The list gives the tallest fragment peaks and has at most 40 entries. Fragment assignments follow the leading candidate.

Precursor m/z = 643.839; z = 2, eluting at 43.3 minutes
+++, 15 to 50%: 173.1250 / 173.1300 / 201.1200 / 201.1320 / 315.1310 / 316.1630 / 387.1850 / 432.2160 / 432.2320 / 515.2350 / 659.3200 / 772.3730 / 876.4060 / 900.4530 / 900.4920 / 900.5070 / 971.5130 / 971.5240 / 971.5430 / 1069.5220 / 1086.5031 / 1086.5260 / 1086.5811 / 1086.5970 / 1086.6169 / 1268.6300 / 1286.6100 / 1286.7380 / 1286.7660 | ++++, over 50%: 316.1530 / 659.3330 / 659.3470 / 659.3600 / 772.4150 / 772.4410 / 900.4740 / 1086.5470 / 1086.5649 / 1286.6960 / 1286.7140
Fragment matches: a2 173.1300, b2 201.1200, internal-DAQ 315.1310, b3 316.1530, b4 387.1850, y4 432.2160, y6 659.3470, y7 772.4410, y8 900.4920, y9 971.5240, y10-17 1069.5220, y10 1086.5470
Top candidate: SLDAQINLAEGR
ID confidence: 0.99
Runners-up: none
Modified residues: none
Formula: C53H91N17O20
Monoisotopic mass: 1285.6626 Da
Intensity explained: 31%
Source protein: Late embryogenesis abundant protein D-19 (P09443)
Residues: 39-50
Protein's organism: Gossypium hirsutum
Measured neutral mass: 1285.663 Da
Stretches of unproven order: S1-L2, N7-L8, A9-R12

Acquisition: The sample was prepared from Gossypium hirsutum. Conditions of this sample: material: cottonseed meal protein isolate; treatment: gossypol removal (phosphoric acid in ethanol). The digest was prepared with trypsin. Spectrometer: TripleTOF 6600.